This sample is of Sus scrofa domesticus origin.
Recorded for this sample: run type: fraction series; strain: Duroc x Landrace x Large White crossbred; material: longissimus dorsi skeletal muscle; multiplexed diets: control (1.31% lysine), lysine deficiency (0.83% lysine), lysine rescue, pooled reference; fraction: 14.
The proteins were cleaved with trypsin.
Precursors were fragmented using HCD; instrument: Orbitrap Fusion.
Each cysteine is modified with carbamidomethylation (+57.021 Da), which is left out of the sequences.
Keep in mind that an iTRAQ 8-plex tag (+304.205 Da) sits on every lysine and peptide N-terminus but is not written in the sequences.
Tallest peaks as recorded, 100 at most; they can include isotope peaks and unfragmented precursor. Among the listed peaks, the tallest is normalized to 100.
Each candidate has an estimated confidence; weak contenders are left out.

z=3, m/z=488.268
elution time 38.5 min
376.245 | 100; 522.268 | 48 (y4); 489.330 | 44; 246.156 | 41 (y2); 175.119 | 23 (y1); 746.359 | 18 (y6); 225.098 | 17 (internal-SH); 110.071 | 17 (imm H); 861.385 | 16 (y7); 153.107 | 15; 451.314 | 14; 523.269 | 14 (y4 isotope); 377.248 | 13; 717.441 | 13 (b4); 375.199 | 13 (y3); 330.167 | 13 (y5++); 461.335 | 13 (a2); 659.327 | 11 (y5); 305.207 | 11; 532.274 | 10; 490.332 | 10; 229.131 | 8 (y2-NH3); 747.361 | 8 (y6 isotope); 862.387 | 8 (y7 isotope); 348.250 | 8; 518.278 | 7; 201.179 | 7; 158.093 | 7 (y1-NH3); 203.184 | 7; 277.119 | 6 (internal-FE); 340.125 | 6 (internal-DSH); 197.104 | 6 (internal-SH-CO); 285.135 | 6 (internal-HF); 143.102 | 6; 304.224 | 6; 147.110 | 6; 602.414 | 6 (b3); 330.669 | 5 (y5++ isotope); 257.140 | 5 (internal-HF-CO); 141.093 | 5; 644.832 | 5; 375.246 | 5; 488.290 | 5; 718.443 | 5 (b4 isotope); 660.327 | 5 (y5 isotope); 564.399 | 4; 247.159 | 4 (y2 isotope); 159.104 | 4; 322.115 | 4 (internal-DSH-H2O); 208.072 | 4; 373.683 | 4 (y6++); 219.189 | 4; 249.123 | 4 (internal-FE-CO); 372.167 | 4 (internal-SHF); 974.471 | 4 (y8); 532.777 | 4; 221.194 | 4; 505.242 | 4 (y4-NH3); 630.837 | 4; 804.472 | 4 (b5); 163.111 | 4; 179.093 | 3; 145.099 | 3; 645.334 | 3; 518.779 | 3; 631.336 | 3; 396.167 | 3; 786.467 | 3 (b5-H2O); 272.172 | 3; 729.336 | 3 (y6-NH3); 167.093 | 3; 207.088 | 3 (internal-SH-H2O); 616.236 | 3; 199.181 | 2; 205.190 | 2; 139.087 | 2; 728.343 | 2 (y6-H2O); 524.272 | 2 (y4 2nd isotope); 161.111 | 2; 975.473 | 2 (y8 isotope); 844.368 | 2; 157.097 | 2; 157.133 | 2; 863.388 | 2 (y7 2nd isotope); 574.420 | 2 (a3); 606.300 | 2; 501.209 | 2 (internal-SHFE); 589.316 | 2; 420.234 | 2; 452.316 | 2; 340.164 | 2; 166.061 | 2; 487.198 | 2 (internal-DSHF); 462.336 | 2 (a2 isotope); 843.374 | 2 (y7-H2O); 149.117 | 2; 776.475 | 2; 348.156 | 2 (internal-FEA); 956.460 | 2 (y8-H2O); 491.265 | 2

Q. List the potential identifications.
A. ALIDSHFEAR
P(correct): 99%
Competing matches: none

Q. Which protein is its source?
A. Troponin T, fast skeletal muscle (TNNT3, Q75NG9), residues 86 to 95.

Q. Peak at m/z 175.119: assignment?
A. It is y1 at m/z 175.119: the last residue (R), charge 1+.

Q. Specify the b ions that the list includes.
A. b3, b4 and b5.

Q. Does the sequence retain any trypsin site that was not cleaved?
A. No missed sites.